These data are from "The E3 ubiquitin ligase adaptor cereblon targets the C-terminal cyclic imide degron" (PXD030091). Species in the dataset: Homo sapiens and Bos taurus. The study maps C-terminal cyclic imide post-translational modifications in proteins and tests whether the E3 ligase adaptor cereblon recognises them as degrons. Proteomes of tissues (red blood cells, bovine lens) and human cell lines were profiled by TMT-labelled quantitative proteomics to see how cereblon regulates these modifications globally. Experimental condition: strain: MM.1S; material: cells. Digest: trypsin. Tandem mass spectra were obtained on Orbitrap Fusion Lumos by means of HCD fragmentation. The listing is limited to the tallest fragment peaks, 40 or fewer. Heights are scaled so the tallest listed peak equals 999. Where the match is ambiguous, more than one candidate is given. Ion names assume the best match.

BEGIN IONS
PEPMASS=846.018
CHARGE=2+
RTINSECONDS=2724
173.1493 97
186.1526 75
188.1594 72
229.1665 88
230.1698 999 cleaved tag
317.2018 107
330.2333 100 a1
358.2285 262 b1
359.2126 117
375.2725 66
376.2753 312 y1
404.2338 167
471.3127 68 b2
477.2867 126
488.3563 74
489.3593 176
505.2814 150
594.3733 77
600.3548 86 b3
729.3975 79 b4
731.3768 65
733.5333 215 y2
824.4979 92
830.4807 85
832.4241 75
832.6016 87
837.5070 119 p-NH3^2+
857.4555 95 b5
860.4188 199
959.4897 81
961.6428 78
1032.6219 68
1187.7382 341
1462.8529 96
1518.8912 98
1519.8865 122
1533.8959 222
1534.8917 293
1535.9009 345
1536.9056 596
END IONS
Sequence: [+229.1629]-QIEEQTK[+229.1629]K[+229.1629], 99%
Formula: C66[13C]12H134N15[15N]3O22; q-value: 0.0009